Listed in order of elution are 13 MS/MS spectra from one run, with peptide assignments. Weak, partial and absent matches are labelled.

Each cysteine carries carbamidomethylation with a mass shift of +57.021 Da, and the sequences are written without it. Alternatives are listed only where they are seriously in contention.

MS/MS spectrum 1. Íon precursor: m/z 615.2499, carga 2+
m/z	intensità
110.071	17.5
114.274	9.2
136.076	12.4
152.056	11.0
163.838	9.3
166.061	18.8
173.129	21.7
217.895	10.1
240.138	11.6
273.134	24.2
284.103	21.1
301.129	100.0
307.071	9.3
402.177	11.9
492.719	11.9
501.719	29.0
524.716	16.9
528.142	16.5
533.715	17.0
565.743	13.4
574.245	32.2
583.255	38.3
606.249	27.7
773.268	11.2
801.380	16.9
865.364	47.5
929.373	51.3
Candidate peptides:
1) YHTETEM(ox)M(ox)R - 90%
Matched intensity: 56%
Observed mass: 1228.485 Da
Peak labels: y7+ = 929.37, y8++ = 533.72, b2+ = 301.13, b3+ = 402.18, y8-CH4SO++ = 501.72, y8-H2O++ = 524.72, a2+ = 273.13, precursor-CH4SO++ = 583.26, precursor-H2O++ = 606.25, imm H = 110.07, imm Y = 136.08

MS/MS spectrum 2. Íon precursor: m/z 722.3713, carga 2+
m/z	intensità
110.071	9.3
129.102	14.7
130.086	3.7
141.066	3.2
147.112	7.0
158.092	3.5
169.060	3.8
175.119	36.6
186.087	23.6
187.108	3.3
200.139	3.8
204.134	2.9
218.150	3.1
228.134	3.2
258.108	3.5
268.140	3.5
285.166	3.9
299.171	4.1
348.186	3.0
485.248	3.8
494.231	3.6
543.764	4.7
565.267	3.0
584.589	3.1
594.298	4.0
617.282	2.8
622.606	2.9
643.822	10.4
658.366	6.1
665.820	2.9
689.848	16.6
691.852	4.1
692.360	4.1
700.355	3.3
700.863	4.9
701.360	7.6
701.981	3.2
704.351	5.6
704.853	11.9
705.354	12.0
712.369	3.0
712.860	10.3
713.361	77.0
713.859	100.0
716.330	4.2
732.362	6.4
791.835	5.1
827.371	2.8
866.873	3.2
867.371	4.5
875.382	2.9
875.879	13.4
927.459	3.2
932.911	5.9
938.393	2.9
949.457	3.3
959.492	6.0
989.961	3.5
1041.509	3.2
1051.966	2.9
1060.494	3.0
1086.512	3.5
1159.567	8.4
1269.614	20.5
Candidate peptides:
1) QRAENLSQNIDR - 99%
Matched intensity: 51%
Observed mass: 1442.728 Da
Peak labels: y1+ = 175.12, y6+ = 732.36, y8+ = 959.49, y10+ = 1159.57, b2+ = 285.17, b4+ = 485.25, b6+ = 712.37, b8+ = 927.46, b9+ = 1041.51, b11+ = 1269.61, y1-NH3+ = 158.09, b2-NH3+ = 268.14, precursor-H2O++ = 713.36, precursor-NH3++ = 713.86, int NL-CO = 200.14, int NL = 228.13

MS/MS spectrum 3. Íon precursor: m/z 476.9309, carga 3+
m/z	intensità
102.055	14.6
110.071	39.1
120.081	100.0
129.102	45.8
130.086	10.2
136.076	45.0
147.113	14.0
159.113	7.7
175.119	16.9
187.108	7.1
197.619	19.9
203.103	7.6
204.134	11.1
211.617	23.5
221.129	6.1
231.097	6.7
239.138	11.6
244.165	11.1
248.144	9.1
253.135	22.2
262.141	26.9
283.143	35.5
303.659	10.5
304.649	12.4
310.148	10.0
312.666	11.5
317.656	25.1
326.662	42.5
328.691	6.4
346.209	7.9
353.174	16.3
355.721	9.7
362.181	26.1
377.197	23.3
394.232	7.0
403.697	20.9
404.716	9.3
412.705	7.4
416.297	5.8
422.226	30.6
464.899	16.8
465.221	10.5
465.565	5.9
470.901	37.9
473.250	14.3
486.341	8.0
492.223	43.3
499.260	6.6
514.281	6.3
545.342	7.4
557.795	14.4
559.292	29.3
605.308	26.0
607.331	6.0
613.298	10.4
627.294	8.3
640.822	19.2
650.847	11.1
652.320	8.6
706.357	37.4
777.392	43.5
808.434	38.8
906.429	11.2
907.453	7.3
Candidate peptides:
1) KSVSTTDSHVVLR - 90%
Matched intensity: 15%
Protein match: PaaI family thioesterase (DWX27_18545, A0AAQ0LKD4)
Observed mass: 1427.771 Da
Peak labels: y1+ = 175.12, y4+ = 486.34, y6++ = 355.72, y9++ = 514.28, y10++ = 557.80, y11++ = 607.33, y12++ = 650.85, b8++ = 403.70, y7-NH3+ = 808.43, y7-NH3++ = 404.72, imm H = 110.07
Likely also present: RAGHTEATIDMAR/3 at m/z 476.91, with y3+ = 377.20, b4+ = 422.23, y4+ = 492.22, y5+ = 605.31, b6+ = 652.32, y6+ = 706.36, y7+ = 777.39

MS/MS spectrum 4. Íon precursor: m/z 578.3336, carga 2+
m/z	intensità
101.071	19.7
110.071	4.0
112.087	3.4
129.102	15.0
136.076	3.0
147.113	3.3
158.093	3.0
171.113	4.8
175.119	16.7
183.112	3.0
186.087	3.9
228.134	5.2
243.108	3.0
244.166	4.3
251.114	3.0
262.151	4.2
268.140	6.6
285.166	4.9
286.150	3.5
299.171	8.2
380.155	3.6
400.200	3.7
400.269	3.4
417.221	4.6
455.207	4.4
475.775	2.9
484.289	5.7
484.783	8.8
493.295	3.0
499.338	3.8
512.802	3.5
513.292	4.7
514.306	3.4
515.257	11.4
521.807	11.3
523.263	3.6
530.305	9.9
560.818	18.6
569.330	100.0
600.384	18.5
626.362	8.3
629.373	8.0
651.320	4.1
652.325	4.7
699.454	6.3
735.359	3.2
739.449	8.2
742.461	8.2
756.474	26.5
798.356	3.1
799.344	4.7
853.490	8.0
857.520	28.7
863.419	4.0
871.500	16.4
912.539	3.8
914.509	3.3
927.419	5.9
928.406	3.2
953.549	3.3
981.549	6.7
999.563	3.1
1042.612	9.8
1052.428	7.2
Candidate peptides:
1) QRELVLNQR - 99%
Matched intensity: 46%
Protein match: Ribonuclease Y (rny, A0A139KXS6)
Observed mass: 1154.653 Da
Peak labels: y1+ = 175.12, y3+ = 417.22, y4+ = 530.31, y5+ = 629.37, y6+ = 742.46, y7+ = 871.50, y8++ = 514.31, b2+ = 285.17, b5+ = 626.36, b6+ = 739.45, b7+ = 853.49, b8+ = 981.55, y1-NH3+ = 158.09, y2-NH3+ = 286.15, b2-NH3+ = 268.14, a1+ = 101.07, a8+ = 953.55, precursor-H2O++ = 569.33, int LN = 228.13, int NQ = 243.11, imm R-NH3 = 112.09

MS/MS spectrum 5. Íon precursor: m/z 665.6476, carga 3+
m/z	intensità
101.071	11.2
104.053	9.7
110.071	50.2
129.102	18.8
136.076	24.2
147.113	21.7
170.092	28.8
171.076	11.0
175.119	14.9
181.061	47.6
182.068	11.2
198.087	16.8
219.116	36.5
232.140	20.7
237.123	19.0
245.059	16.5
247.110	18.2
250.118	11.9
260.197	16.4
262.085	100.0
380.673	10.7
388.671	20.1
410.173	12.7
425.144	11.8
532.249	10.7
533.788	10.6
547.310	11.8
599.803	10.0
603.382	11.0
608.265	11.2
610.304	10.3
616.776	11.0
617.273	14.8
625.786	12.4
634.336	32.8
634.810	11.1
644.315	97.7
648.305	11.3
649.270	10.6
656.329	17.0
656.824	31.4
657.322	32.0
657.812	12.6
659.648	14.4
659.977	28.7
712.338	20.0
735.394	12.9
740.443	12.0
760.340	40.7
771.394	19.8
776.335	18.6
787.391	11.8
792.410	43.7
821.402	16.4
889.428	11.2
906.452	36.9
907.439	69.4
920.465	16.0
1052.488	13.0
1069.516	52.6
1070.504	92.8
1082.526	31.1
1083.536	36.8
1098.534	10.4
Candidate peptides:
1) NRGVVMNPVDHPM(ox)GGGEGR - 60%
2) NRGVVM(ox)NPVDHPMGGGEGR - 30%
The doubt is over which residue is modified.
Observed mass: 1993.921 Da
Peak labels under the best match: y1+ = 175.12, y2+ = 232.14, y6+ = 532.25, y8+ = 776.34, y8++ = 388.67, b7+ = 771.39, b11++ = 610.30, y8-CH4SO+ = 712.34, precursor-CH4SO+++ = 644.32, precursor-H2O+++ = 659.65, precursor-NH3+++ = 659.98, imm M = 104.05, imm H = 110.07
Likely also present: NM(ox)YNGTSGTELK/2 at m/z 665.80, with y1+ = 147.11, y2+ = 260.20, b2+ = 262.09, y5+ = 547.31, y6+ = 634.34, y8+ = 792.41, y9+ = 906.45, y10+ = 1069.52

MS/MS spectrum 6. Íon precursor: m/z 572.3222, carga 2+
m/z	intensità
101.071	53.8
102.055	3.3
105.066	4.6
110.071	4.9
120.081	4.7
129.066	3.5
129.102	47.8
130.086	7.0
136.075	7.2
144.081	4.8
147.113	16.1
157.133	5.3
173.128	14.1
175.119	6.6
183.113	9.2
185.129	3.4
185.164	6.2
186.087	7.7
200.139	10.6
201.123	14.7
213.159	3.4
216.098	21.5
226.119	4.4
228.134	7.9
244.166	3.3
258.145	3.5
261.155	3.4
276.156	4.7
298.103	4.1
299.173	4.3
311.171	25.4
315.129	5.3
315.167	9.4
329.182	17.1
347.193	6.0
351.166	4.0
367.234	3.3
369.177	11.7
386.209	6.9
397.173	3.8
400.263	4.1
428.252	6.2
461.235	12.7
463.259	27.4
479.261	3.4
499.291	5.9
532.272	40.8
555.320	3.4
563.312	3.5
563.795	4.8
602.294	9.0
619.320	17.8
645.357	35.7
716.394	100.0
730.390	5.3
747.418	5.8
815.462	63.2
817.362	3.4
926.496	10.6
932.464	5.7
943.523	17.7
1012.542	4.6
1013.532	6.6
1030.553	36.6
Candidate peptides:
1) ISQVAIANAEK - 99%
Matched intensity: 81%
Observed mass: 1142.630 Da
Peak labels: y1+ = 147.11, y2+ = 276.16, y3+ = 347.19, y4+ = 461.24, y5+ = 532.27, y6+ = 645.36, y7+ = 716.39, y8+ = 815.46, y9+ = 943.52, y10+ = 1030.55, b2+ = 201.12, b3+ = 329.18, b4+ = 428.25, b5+ = 499.29, y1-H2O+ = 129.10, y1-NH3+ = 130.09, y2-H2O+ = 258.15, y9-NH3+ = 926.50, y9-H2O++ = 463.26, y10-H2O+ = 1012.54, y10-NH3+ = 1013.53, b2-H2O+ = 183.11, b3-H2O+ = 311.17, a2+ = 173.13, precursor-H2O++ = 563.31, int AI-CO = 157.13, int AI = 185.13, int AN = 186.09, int QV-CO = 200.14, int SQ = 216.10, int QV = 228.13, int QVA = 299.17, int NAE = 315.13, int SQV = 315.17, imm Q = 101.07, imm E = 102.06

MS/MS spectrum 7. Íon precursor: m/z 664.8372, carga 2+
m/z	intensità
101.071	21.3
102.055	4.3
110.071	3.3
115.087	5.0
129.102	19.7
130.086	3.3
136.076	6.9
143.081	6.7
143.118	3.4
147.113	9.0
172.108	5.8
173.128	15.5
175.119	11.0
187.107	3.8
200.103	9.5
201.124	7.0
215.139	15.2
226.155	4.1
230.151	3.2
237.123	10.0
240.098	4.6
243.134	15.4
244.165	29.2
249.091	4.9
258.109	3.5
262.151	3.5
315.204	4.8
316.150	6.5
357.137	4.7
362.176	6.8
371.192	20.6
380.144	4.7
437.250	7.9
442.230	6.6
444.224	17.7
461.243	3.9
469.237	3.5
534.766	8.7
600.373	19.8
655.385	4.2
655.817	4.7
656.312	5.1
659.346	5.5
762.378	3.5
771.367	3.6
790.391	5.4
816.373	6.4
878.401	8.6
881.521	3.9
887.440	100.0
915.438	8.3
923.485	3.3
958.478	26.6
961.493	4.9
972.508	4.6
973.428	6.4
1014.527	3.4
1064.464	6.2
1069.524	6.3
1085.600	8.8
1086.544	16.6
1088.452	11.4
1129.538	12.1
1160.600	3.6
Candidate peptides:
1) LEQAPMNEIQR - 99%
Matched intensity: 48%
Observed mass: 1327.660 Da
Peak labels: y1+ = 175.12, y5+ = 659.35, y6+ = 790.39, y7+ = 887.44, y7++ = 444.22, y8+ = 958.48, y9+ = 1086.54, b2+ = 243.13, b3+ = 371.19, b4+ = 442.23, y9-H2O++ = 534.77, a2+ = 215.14, int QA-CO = 172.11, int QA = 200.10, int EQ-H2O = 240.10, int EQ = 258.11, imm Q = 101.07, imm E = 102.06

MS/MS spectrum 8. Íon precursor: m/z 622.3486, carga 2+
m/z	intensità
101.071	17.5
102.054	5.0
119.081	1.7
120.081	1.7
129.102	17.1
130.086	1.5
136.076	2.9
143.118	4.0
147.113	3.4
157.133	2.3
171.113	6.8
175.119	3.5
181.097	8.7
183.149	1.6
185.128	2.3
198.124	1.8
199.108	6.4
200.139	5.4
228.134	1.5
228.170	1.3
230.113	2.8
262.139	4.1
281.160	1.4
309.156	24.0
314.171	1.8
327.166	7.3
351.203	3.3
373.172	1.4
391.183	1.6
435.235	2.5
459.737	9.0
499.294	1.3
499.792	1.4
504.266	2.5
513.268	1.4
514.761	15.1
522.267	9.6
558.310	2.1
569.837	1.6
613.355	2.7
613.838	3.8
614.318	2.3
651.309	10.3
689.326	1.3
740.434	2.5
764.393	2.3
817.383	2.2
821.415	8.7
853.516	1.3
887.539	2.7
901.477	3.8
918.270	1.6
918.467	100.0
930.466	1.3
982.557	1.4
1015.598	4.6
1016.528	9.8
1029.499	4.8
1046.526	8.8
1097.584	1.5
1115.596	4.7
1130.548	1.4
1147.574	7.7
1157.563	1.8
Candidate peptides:
1) KVDGGLAVIEDK - 90%
Matched intensity: 16%
Observed mass: 1242.683 Da
Peak labels: y1+ = 147.11, y2+ = 262.14, y3+ = 391.18, y4+ = 504.27, y10+ = 1016.53, y11+ = 1115.60, b2+ = 228.17, b8+ = 740.43, b9+ = 853.52, b10+ = 982.56, b11+ = 1097.58, y1-H2O+ = 129.10, y1-NH3+ = 130.09, y3-H2O+ = 373.17, precursor-NH3++ = 613.84, imm E = 102.05

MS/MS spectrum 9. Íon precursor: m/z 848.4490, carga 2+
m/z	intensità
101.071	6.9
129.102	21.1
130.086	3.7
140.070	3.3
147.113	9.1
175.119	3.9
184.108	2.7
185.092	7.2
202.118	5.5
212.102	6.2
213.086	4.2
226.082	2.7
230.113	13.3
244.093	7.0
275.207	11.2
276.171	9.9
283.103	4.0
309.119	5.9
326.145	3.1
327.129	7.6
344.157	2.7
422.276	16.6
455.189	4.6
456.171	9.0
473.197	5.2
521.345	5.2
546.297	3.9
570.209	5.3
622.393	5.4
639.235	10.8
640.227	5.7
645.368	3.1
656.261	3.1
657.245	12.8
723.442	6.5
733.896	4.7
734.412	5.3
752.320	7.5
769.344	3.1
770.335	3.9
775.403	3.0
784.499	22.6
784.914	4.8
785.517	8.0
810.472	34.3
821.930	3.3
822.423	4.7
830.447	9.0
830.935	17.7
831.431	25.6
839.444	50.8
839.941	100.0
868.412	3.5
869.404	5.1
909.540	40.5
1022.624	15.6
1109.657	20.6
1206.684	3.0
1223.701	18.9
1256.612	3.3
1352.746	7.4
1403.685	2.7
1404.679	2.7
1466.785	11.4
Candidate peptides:
1) QTNENSIVSTTVFKK - 99%
Matched intensity: 76%
Observed mass: 1694.883 Da
Peak labels: y1+ = 147.11, y2+ = 275.21, y3+ = 422.28, y4+ = 521.35, y5+ = 622.39, y6+ = 723.44, y7+ = 810.47, y8+ = 909.54, y9+ = 1022.62, y10+ = 1109.66, y11+ = 1223.70, y12+ = 1352.75, y13+ = 1466.79, y13++ = 733.90, b2+ = 230.11, b3+ = 344.16, b4+ = 473.20, b14++ = 775.40, y1-H2O+ = 129.10, y1-NH3+ = 130.09, y11-NH3+ = 1206.68, b2-H2O+ = 212.10, b2-NH3+ = 213.09, b3-H2O+ = 326.15, b3-NH3+ = 327.13, b4-H2O+ = 455.19, b4-NH3+ = 456.17, b6-H2O+ = 656.26, b6-NH3+ = 657.25, b7-H2O+ = 769.34, b7-NH3+ = 770.34, b8-H2O+ = 868.41, b8-NH3+ = 869.40, b12-H2O+ = 1256.61, b13-H2O+ = 1403.69, a1+ = 101.07, a2+ = 202.12, precursor-H2O++ = 839.44, precursor-NH3++ = 839.94, int NE-H2O = 226.08, int NE = 244.09, int FK = 276.17, b13-H2O+ isotope = 1404.68

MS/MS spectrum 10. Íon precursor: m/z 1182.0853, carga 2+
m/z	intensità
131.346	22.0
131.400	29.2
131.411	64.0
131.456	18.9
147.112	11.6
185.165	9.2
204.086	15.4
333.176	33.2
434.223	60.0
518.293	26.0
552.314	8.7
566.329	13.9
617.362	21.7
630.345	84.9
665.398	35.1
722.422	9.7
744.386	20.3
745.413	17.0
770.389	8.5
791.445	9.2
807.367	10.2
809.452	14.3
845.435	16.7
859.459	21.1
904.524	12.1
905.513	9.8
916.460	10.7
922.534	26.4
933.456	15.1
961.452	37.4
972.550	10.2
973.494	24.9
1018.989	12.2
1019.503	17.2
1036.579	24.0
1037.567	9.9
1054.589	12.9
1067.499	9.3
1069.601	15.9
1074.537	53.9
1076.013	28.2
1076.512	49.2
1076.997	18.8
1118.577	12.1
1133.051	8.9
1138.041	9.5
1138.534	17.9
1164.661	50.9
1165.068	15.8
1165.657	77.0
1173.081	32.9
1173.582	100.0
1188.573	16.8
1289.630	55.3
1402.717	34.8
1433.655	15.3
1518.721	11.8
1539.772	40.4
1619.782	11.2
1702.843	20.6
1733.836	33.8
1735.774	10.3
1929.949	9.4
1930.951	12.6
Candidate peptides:
1) VINNGYYHLNTTGATNPVTGEK - 99%
Matched intensity: 55%
Observed mass: 2362.156 Da
Peak labels: y1+ = 147.11, y3+ = 333.18, y4+ = 434.22, y6+ = 630.35, y7+ = 744.39, y8+ = 845.44, y10+ = 973.49, y14+ = 1402.72, y15+ = 1539.77, y15++ = 770.39, y16+ = 1702.84, y17++ = 933.46, y19++ = 1018.99, y20++ = 1076.01, b8+ = 961.45, b9+ = 1074.54, b10+ = 1188.57, b11+ = 1289.63, b14+ = 1518.72, b15+ = 1619.78, b16+ = 1733.84, b18+ = 1929.95, y20-NH3++ = 1067.50, b7-NH3+ = 807.37, a2+ = 185.17, precursor-H2O++ = 1173.08, precursor-NH3++ = 1173.58, y20++ isotope = 1076.51, b18+ isotope = 1930.95

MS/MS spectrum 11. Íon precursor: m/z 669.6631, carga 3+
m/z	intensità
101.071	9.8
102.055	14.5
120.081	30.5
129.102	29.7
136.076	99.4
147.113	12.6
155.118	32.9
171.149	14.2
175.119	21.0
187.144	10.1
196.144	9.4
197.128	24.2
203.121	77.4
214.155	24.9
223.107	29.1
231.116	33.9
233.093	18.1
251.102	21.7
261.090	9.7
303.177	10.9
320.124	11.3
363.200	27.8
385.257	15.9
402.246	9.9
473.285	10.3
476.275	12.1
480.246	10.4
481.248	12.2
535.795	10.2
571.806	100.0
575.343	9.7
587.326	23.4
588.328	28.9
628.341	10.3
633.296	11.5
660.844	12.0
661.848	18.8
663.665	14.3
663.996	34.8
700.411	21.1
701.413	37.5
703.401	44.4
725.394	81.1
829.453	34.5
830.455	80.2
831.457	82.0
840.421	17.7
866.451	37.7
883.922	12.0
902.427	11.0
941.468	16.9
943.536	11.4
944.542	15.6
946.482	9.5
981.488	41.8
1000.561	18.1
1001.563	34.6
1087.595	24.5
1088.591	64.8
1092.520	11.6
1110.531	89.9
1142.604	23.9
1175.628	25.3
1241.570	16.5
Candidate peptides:
1) QIEYKEQFTDPNEPIR - 90%
Matched intensity: 24%
Observed mass: 2005.967 Da
Peak labels: y1+ = 175.12, y3+ = 385.26, y5+ = 628.34, y6+ = 725.39, y6++ = 363.20, y7+ = 840.42, y8+ = 941.47, b7-NH3+ = 902.43, a1+ = 101.07, a2+ = 214.16, precursor-H2O+++ = 663.67, precursor-NH3+++ = 664.00, imm E = 102.06, imm F = 120.08, imm Y = 136.08
Likely also present: YSSGIELNAVQR/2 at m/z 668.84, with b2+ = 251.10, y2+ = 303.18, y3+ = 402.25, y4+ = 473.29, y5+ = 587.33, y6+ = 700.41, y7+ = 829.45

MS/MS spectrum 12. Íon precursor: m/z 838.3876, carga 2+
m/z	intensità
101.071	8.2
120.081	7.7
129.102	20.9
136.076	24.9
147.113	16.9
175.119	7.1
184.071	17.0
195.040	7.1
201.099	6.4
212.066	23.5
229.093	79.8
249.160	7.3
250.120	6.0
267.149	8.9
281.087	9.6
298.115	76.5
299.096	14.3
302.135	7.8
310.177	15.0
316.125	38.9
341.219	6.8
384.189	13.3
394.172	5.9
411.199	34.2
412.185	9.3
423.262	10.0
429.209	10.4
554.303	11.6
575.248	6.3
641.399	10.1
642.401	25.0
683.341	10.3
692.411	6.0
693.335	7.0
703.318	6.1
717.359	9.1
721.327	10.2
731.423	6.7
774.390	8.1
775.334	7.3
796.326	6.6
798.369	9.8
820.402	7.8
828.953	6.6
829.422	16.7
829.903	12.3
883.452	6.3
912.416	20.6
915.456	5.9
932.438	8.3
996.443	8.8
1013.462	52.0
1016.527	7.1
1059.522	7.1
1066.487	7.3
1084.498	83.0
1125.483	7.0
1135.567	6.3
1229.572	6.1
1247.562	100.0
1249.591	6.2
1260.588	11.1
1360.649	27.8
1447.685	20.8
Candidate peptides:
1) NNSLYATNDEMLYK - 99%
Matched intensity: 69%
Observed mass: 1674.761 Da
Peak labels: y1+ = 147.11, y2+ = 310.18, y3+ = 423.26, y4+ = 554.30, y5+ = 683.34, y6+ = 798.37, y7+ = 912.42, y8+ = 1013.46, y9+ = 1084.50, y10+ = 1247.56, y11+ = 1360.65, y12+ = 1447.69, b2+ = 229.09, b3+ = 316.13, b4+ = 429.21, y1-H2O+ = 129.10, y8-NH3+ = 996.44, y9-H2O+ = 1066.49, b2-NH3+ = 212.07, b3-H2O+ = 298.12, b3-NH3+ = 299.10, b4-H2O+ = 411.20, b4-NH3+ = 412.19, b5-NH3+ = 575.25, a2+ = 201.10, imm Y = 136.08

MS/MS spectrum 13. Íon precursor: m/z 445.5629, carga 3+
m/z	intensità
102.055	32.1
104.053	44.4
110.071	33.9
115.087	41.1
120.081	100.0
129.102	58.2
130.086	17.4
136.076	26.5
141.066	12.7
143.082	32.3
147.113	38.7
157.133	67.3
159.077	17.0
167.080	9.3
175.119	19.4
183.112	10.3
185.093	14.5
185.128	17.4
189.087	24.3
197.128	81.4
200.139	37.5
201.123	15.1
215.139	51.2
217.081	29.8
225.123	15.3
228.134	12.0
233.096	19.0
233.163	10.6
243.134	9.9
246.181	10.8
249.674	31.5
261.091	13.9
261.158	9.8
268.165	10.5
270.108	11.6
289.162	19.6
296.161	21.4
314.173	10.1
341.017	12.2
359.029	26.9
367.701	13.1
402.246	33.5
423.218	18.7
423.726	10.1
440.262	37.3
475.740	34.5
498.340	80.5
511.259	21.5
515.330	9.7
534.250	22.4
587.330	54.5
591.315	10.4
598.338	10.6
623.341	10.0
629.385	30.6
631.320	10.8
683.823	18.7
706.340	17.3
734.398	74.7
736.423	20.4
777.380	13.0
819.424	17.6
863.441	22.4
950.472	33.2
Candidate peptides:
1) ELAASEFFGHVK - 99%
Matched intensity: 42%
Observed mass: 1333.667 Da
Peak labels: y1+ = 147.11, y2+ = 246.18, y4+ = 440.26, y5+ = 587.33, y6+ = 734.40, y6++ = 367.70, y7+ = 863.44, y8+ = 950.47, y8++ = 475.74, y9++ = 511.26, b2+ = 243.13, b3+ = 314.17, y1-H2O+ = 129.10, y1-NH3+ = 130.09, y7-H2O++ = 423.22, b2-H2O+ = 225.12, b3-H2O+ = 296.16, a1+ = 102.06, a2+ = 215.14, imm H = 110.07, imm F = 120.08

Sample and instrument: enzyme=trypsin. Acquisition: HCD on Orbitrap Exploris 480.